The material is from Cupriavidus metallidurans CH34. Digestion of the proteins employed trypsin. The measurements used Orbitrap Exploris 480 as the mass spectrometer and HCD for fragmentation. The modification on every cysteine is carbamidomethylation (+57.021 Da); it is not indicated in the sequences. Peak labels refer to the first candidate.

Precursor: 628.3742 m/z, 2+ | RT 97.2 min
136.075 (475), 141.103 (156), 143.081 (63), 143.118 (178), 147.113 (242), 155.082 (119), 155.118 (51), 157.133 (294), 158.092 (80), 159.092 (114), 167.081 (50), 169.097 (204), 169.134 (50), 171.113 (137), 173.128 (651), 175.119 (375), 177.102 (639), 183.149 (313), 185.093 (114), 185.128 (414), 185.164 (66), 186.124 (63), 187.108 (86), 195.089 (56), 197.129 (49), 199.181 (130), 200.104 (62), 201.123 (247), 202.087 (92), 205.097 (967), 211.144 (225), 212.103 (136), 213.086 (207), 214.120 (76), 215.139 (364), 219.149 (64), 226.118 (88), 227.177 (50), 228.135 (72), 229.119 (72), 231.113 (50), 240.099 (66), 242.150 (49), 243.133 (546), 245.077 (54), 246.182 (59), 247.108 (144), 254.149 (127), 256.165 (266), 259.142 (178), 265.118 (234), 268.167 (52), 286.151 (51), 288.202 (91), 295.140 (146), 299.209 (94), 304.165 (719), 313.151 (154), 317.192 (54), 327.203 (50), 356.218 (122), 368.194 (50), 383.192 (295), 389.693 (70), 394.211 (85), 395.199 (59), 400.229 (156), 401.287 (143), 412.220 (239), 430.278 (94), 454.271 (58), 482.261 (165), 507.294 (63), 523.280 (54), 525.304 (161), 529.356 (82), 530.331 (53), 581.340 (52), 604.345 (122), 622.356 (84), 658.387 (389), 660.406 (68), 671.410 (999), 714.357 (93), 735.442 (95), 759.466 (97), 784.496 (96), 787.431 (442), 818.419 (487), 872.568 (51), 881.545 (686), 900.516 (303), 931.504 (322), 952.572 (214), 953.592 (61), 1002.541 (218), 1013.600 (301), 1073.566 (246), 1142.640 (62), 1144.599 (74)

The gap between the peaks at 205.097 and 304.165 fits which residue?
The observed gap, 99.068, agrees with the residue mass of valine (V), 99.068.

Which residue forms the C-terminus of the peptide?
K, lysine.

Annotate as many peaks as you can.
147.11	y1
177.10	a2
205.10	b2
268.17	internal VAP
286.15	b3-H2O
295.14	internal PNT-H2O
304.17	b3
313.15	internal PNT
327.20	y6-H2O²⁺
412.22	internal PNTV
525.30	internal PNTVI
622.36	internal PLPNTV
671.41	y6
784.50	y7
881.55	y8

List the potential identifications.
GFVAPLPNTVIK
Assignment confidence: 0.99

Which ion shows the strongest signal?
m/z: 671.410 | Ion: y6 | Description: the last 6 residues (PNTVIK), charge 1+